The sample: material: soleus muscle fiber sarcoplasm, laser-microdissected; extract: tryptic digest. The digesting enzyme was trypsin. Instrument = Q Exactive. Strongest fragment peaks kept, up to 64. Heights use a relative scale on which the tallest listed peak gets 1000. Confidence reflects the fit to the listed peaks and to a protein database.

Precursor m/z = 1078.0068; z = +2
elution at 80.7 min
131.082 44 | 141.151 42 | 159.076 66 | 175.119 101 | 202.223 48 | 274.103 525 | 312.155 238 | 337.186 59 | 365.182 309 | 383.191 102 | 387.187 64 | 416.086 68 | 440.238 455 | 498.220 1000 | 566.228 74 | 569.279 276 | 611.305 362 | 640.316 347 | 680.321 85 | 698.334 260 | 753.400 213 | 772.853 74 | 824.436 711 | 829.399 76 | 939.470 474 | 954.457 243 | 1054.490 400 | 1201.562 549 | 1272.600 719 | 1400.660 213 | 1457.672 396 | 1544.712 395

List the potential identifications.
1. [Gln->pyro-Glu]-QLSADLSGQAFDDALAEHQR (confidence 0.99)

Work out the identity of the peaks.
internal SA-CO: 131.082
internal SA: 159.076
y1: 175.119
internal SAD: 274.103
b3: 312.155
b4-H2O: 365.182
b4: 383.191
internal LSAD: 387.187
y3: 440.238
b5: 498.220
y4: 569.279
b6: 611.305
y5: 640.316
b7-H2O: 680.321
b7: 698.334
y6: 753.400
y14^2: 772.853
y7: 824.436
y15^2: 829.399
y8: 939.470
b10: 954.457
y9: 1054.490
y10: 1201.562
y11: 1272.600
y12: 1400.660
y13: 1457.672
y14: 1544.712

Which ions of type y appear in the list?
y1, y3, y4, y5, y6, y7, y8, y9, y10, y11, y12, y13, y14 and y15.

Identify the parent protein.
Myomesin-3 (Myom3, A2ABU4), residues 1305 to 1324.

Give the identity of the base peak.
The m/z 498.220 peak is b5, meaning the first 5 residues (QLSAD), charge 1+.